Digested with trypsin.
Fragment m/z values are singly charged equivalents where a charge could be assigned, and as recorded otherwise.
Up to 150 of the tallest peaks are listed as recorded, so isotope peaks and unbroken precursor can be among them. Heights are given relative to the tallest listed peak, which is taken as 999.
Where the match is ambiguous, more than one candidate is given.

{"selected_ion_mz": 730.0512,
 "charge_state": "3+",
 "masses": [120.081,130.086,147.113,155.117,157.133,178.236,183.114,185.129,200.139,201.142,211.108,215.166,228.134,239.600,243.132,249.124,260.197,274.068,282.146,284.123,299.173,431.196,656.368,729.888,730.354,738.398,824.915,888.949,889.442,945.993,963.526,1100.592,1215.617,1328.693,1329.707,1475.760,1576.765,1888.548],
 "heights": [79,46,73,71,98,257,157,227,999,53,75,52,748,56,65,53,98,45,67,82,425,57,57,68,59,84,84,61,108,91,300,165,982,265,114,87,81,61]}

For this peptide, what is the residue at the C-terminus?
K (lysine).

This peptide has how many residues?
Its length is 19 residues.

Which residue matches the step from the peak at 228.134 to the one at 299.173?
The gap comes to 71.039. The residue that fits is alanine (A), residue mass 71.037.

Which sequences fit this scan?
#1 NLALEATFIN[Deamidated]HNFSQQVLK | 0.98

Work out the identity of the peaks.
imm(F) 120.081
y1-17 130.086
y1 147.113
internal-LA-28 157.133
internal-LA 185.129
a2 200.139
a2 iso1 201.142
b2-17 211.108
b2 228.134
internal-LE 243.132
internal-TF 249.124
y2 260.197
b3-17 282.146
b3 299.173
y15^2+ 888.949
y8 963.526
y9 1100.592
y10 1215.617
y11 1328.693
y11 iso1 1329.707
y12 1475.760

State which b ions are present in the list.
b2 and b3.

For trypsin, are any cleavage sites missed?
Missed sites: 0.

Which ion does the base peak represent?
m/z 200.139 = a2; the first 2 residues (NL), charge 1+, minus CO.